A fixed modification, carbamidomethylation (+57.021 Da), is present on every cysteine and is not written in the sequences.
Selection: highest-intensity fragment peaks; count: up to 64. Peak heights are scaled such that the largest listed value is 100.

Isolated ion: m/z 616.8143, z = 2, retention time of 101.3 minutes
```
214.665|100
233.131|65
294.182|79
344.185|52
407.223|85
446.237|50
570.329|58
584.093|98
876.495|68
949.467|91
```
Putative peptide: [Acetyl]-AK[Acetyl]TYDYLFK (0.90)
Modifications: acetylation on the N-terminus and acetylation on K2 | Formula: C60H85N11O17 | Theoretical neutral mass: 1231.6125 Da | Share of listed intensity explained: 31% | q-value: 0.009 | Stretches of unproven order: A1-K2, T3-D5, Y6-L7, F8-K9
Ions assigned: y2 294.182, y4 570.329, y7 949.467

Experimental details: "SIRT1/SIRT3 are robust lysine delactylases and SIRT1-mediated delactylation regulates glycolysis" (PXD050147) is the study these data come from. The specimen is from Homo sapiens. The study asks whether the sirtuins SIRT1 and SIRT3 remove lysine lactylation (Kla) and which proteins they target. Proteins from wild-type, SIRT1 knockout and SIRT3 knockout HepG2 cells were digested, and lactylated or acetylated peptides were enriched with pan-specific antibodies and quantified. Conditions of this sample: strain: HepG2; material: cells; health: hepatoblastoma; genotype: wild type; extract: lysine acetylation peptide enrichment (pan anti-Kac). Digestion enzyme: trypsin. The peptide ions were fragmented by HCD; the mass spectrometer was Q Exactive HF.